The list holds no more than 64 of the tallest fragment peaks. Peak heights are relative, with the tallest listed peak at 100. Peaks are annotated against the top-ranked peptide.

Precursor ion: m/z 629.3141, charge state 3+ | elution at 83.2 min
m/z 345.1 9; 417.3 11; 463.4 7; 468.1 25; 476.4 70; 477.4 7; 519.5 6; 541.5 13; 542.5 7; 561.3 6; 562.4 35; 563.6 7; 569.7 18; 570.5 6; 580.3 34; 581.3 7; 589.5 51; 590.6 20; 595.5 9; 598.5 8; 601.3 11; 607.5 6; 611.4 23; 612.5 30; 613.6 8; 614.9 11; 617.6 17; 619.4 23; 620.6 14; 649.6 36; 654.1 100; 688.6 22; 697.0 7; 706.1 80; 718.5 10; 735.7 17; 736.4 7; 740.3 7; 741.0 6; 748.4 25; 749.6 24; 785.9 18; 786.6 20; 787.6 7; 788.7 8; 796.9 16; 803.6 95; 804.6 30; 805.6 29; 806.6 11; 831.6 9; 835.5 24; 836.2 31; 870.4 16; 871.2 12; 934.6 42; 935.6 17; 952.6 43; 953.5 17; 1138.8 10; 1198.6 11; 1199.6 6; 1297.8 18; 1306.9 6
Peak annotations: y12++ 654.1, y7+ 803.6, y4+ 476.4, y5+ 589.5, y8+ 934.6, y7+ isotope 804.6, y8++ 468.1, b14++ 748.4, y6+ 688.6, y5+ isotope 590.6, y14++ 785.9, y13++ 735.7, y8+ isotope 935.6, b10++ or y9++ 541.5, y6++ 345.1, y4+ isotope 477.4, y12+ 1306.9
Candidates, best first:
- TDPTYPAGFMDVISIEK isolated at M+2 (prob. 0.90)
Modified residues: none
Precursor neutral mass: 1884.920 Da (M+2 peak)
Residues the ladder does not order: T1-P3, P6-F9, I15-K17

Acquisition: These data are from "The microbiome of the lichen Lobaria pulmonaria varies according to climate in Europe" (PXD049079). The digest was prepared with trypsin. Fragmentation was carried out by CID, with LTQ Orbitrap Elite as the instrument. The fragment scans are low resolution (about ±0.5 m/z).